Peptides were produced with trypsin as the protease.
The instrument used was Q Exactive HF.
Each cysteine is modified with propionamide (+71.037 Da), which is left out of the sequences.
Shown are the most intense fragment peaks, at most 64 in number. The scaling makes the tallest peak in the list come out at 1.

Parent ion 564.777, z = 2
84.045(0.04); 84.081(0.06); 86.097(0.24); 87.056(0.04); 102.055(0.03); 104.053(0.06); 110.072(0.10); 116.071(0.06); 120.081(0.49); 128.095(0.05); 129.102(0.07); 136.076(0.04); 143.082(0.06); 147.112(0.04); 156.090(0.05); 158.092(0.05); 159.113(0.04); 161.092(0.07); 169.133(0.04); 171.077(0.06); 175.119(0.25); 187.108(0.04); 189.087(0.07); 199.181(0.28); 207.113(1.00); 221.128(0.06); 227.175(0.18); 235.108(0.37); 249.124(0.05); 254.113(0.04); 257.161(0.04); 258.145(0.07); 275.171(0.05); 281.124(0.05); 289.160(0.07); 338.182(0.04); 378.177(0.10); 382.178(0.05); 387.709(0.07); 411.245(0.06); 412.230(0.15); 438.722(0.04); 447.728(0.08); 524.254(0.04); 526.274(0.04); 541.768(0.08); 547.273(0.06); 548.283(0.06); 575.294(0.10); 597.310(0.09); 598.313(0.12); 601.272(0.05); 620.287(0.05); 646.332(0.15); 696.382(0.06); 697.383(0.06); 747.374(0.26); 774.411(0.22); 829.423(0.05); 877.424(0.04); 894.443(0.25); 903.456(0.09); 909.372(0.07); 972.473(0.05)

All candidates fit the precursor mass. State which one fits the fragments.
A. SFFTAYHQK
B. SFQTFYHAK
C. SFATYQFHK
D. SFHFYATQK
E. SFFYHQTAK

SFFTAYHQK, labeled A.

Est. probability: 99%
Marked peaks: 84.045 [imm Q-NH3]; 84.081 [imm K-NH3]; 110.072 [imm H]; 120.081 [imm F]; 129.102 [y1-H2O]; 136.076 [imm Y]; 147.112 [y1]; 207.113 [a2]; 221.128 [int FT-CO]; 235.108 [b2]; 249.124 [int FT]; 257.161 [y2-H2O]; 258.145 [y2-NH3]; 275.171 [y2]; 382.178 [b3]; 412.230 [y3]; 438.722 [y7-H2O++]; 447.728 [y7++]; 575.294 [y4]; 646.332 [y5]; 747.374 [y6]; 877.424 [y7-NH3]; 894.443 [y7]